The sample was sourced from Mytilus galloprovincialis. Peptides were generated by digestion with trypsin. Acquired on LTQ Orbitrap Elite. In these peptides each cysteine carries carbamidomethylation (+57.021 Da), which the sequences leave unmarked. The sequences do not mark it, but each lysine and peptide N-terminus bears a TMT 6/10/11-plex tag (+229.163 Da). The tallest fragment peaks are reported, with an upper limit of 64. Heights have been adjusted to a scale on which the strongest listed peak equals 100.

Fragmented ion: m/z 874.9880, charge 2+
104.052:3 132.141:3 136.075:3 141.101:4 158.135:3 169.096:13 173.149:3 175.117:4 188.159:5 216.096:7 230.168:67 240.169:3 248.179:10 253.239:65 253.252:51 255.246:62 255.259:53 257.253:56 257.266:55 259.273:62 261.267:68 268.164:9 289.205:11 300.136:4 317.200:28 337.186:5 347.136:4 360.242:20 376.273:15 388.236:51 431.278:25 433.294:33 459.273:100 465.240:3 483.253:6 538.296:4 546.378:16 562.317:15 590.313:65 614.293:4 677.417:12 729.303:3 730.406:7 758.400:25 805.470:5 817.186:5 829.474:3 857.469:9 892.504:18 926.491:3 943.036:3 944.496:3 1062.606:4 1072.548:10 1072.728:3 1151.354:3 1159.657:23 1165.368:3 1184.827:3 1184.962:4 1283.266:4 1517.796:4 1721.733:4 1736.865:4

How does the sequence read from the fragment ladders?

The precursor sits at m/z 874.9880 with charge 2+, so the neutral mass is 1747.961 Da.

We read the y series from the C-terminus, starting from water plus a proton (19.018):
y1 376.273: +357.255 = K(+229.16)
y2 433.294: +57.021 = G
y3 546.378: +113.084 = L/I
y4 677.417: +131.039 = M
y5 805.470: +128.053 = Q
y6 892.504: +87.034 = S
y8 1062.606: +170.102 = a gap that may be A + V, or G + L/I (this step gives no order)
y9 1159.657: +97.051 = P
Subtract the last y ion from the whole peptide (MH+): 589.31 = an open gap

b series (read from the N-terminus; start 1.007, a proton):
b1 317.200: +316.193 = S with the terminal +229.16
b2 388.236: +71.036 = A
b3 459.273: +71.037 = A
b4 590.313: +131.040 = M
b6 758.400: +168.087 = a gap that may be A + P (this step gives no order)
b7 857.469: +99.069 = V
b8 944.496: +87.027 = S
b9 1072.548: +128.052 = Q

From b 758.400, y 1062.606 and the neutral mass: 71.03 = A

This spectrum was matched to SAAMPAVSQMIGK, which has a computed mass of 1747.973 Da. Caveat: nothing in these steps tells L from I.

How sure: confident, 99%
Fragment annotation: immonium M = 104.052; int PA-CO = 141.101; int PA = 169.096; int SQ = 216.096; tag ion = 230.168; int PAV = 268.164; a1+ = 289.205; int AMP = 300.136; b1+ = 317.200; int SQM = 347.136; a2+ = 360.242; y1+ = 376.273; b2+ = 388.236; a3+ = 431.278; y2+ = 433.294; b3+ = 459.273; int PAVSQ = 483.253; y3+ = 546.378; a4+ = 562.317; b4+ = 590.313; int PAVSQM = 614.293; y4+ = 677.417; a6+ = 730.406; b6+ = 758.400; y5+ = 805.470; a7+ = 829.474; b7+ = 857.469; y6+ = 892.504; b8-H2O+ = 926.491; b8+ = 944.496; y8+ = 1062.606; b9+ = 1072.548; y9+ = 1159.657